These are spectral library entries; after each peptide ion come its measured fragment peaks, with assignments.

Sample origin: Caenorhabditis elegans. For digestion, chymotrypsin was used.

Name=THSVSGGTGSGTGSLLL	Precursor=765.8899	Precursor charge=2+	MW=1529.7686
129.102=691 136.076=414 165.055=189 166.086=142 173.129=164 182.081=999
185.092=389 195.088=141 199.180=230 201.123=268 203.103=166 213.087=557
215.139=278 226.119=279 228.098=192 230.077=149 230.150=164 237.124=159
239.114=725(b2) 243.134=207 245.186=525(y2) 283.129=578 285.120=157 308.136=151(b3-H2O)
311.171=147 326.146=299(b3) 328.115=244 339.203=214 341.146=163 376.152=185
407.204=199(b4-H2O) 424.238=179 425.214=142(b4) 493.194=320 494.236=156(b5-H2O) 506.230=161(b12-H2O++)
526.233=141 709.329=156(b8-H2O) 727.337=263(b8) 784.363=180(b9) 853.386=180(b10-H2O) 866.412=439
871.394=279(b10) 877.456=194 889.406=180 907.423=227 910.404=199(b11-H2O) 928.415=240(b11)
942.492=228 988.477=189 990.538=174 993.439=240 1006.489=533 1029.462=141(b12)
1040.549=143 1068.473=242(b13-H2O) 1119.479=137 1137.482=160 1137.496=339 1155.503=894(b14-H2O)
1173.516=433(b14) 1202.619=134 1268.597=170(b15-H2O) 1286.603=146(b15)
END
Certainty: firm

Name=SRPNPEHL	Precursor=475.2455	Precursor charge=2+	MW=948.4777
102.055=14(imm E) 110.071=635(imm H) 115.087=16 116.071=14 120.081=17 129.102=118
132.102=20(y1) 136.076=15 138.066=28 143.082=13 156.077=76 161.090=13
166.061=15 173.129=15 175.119=12 185.091=26 185.165=13 187.144=13
199.108=28(int PE-CO) 209.103=18 212.103=93(int PN) 221.103=14 223.155=55 225.098=14
227.103=45(int PE) 227.114=247(b2-NH3) 240.134=16 244.141=131(b2) 249.098=22(int EH-H2O) 251.150=102(y2-H2O)
262.651=12 267.109=29(int EH) 269.161=310(y2) 327.172=24 346.151=21(int PEH-H2O) 358.220=18
364.162=34(int PEH) 380.194=17(y3-H2O) 398.205=14(y3) 408.187=13 427.242=40(a4) 438.205=61
443.751=26 455.236=573(b4) 477.247=13(y4-H2O) 495.257=63(y4) 535.261=24(b5-NH3) 547.270=12
552.290=97(b5) 563.366=13 569.316=15 575.258=24(int PNPEH) 609.300=13(y5) 617.304=17
653.337=621(a6) 664.305=25(b6-NH3) 681.332=999(b6) 706.353=54(y6) 772.385=37 790.396=97(a7)
800.381=27(b7-H2O) 818.391=208(b7) 836.402=91 931.475=28
END
Certainty: firm

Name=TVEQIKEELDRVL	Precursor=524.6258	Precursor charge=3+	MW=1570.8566
141.806=52 154.167=55 157.134=66 159.092=81 165.907=61 169.097=341
171.289=66 173.129=999(a2) 174.054=67 174.067=58 185.129=81 185.164=115
188.071=191 194.103=77 197.130=67 201.123=208(b2) 225.935=64 226.153=67
240.098=119(int EQ-H2O) 248.747=74 258.109=238(int EQ) 263.140=96 282.181=140 295.464=67
353.219=76 356.219=359 387.273=109(y3) 411.225=154 427.257=116 488.300=78
500.160=122 501.286=91(y8++) 514.724=129 578.150=85 613.348=113(y10-NH3++) 615.384=149(y5)
666.302=80 708.059=82 718.117=78 744.427=258(y6) 873.469=440(y7) 1001.565=449(y8)
1009.425=288 1114.648=229(y9) 1207.231=80 1251.716=76 1353.740=286(y11-H2O) 1371.754=286(y11)
END
Certainty: firm

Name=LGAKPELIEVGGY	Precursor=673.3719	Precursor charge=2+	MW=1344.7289
120.081=225 129.102=291(int VG-CO) 136.076=401(imm Y) 150.058=97 157.097=74(int VG) 159.092=90
165.055=201 171.113=85(b2) 182.081=999(y1) 183.113=87 187.071=70 193.097=172
199.181=58 200.140=76(int AK) 201.124=167(int EV-CO) 213.087=94 214.119=112(int VGG) 227.103=214(int PE)
229.119=288(int EV) 229.156=59 234.127=58 239.103=632(y2) 243.134=370(int EL) 261.091=180
279.135=153 289.134=162 296.125=299(y3) 300.156=70 306.161=211 316.115=58
322.188=129 334.155=73 340.187=345(int PEL) 341.220=69 360.193=58 370.246=75(b4)
391.177=57 393.225=60 395.194=79(y4) 425.276=74 429.199=105 453.239=57
453.272=170(int PELI) 522.268=101 566.357=57 582.315=232(int PELIE) 593.306=207 596.343=143(b6)
598.358=111 681.384=95(int PELIEV) 692.387=114 709.427=656(b7) 805.470=169 819.398=69
820.404=141 822.512=440(b8) 838.471=132 923.562=62(a9) 933.546=66(b9-H2O) 951.556=827(b9)
967.476=110 1050.624=106(b10) 1107.644=61(b11) 1134.633=89
END
Certainty: firm